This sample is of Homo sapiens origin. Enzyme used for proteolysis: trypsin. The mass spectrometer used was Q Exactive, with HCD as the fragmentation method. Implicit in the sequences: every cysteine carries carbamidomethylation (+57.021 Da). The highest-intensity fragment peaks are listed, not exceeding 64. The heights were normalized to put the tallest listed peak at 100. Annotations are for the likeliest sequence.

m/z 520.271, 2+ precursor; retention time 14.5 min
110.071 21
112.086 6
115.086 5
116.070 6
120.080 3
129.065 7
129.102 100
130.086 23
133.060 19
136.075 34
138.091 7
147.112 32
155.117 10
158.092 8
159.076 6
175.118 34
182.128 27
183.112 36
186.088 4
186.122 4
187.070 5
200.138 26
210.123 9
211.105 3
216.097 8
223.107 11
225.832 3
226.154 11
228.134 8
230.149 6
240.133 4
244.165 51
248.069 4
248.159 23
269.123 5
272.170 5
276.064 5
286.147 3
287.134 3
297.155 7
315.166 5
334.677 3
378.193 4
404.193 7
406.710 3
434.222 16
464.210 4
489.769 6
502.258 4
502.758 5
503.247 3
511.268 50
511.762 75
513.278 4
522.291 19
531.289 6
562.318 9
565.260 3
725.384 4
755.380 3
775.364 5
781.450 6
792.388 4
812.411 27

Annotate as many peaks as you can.
147.11 is y1 +K, 248.16 is y2 +T, 434.22 is y4 +GE, 562.32 is y5 +K, 725.38 is y6 +Y, 812.41 is y7 +S, 406.71 is y7^2+, 228.13 is b2 +QV, 315.17 is b3 +S, 792.39 is b7, 129.10 is y1-H2O, 130.09 is y1-NH3, 230.15 is y2-H2O, 210.12 is b2-H2O, 211.11 is b2-NH3, 297.16 is b3-H2O, 775.36 is b7-NH3, 200.14 is a2, 511.27 is prec-H2O^2+, 511.76 is prec-NH3^2+, 159.08 is internal GE-CO, 186.12 is internal KG, 187.07 is internal GE, 136.08 is imm(Y)

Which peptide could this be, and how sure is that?
QVSYKGETK (very strong)

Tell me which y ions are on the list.
y1, y2, y4, y5, y6 and y7.

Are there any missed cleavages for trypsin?
1, C-terminal to K5.